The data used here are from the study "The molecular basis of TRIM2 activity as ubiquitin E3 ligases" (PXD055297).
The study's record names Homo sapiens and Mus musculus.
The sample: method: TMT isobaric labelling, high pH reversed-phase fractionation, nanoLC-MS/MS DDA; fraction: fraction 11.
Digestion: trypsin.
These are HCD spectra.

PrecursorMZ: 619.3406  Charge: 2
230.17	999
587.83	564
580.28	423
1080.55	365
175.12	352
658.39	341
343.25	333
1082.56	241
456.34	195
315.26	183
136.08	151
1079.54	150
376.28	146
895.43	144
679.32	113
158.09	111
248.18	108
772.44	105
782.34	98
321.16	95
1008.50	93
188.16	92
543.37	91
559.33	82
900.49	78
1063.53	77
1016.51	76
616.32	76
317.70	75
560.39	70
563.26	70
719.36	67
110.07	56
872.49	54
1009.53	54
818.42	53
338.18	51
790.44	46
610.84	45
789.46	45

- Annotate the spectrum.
  175.12 is y(1), 338.18 is y(2), 580.28 is y(4), 782.34 is y(6), 895.43 is y(7), 343.25 is b(1), 456.34 is b(2), 543.37 is b(3), 658.39 is b(4), 772.44 is b(5), 900.49 is b(6), 158.09 is y(1)-17, 321.16 is y(2)-17, 563.26 is y(4)-17, 315.26 is a(1), 136.08 is Imm-Y, 230.17 is whole tag

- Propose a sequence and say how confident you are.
  (+229.16)-LISDNQYR
ID confidence: 99%

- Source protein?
  DNA replication licensing factor MCM3 (MCM3, P25205, Homo sapiens), residues 39 to 46 (shared; other genes: 1).

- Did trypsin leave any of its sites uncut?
  Zero.

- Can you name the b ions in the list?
  b1, b2, b3, b4, b5 and b6.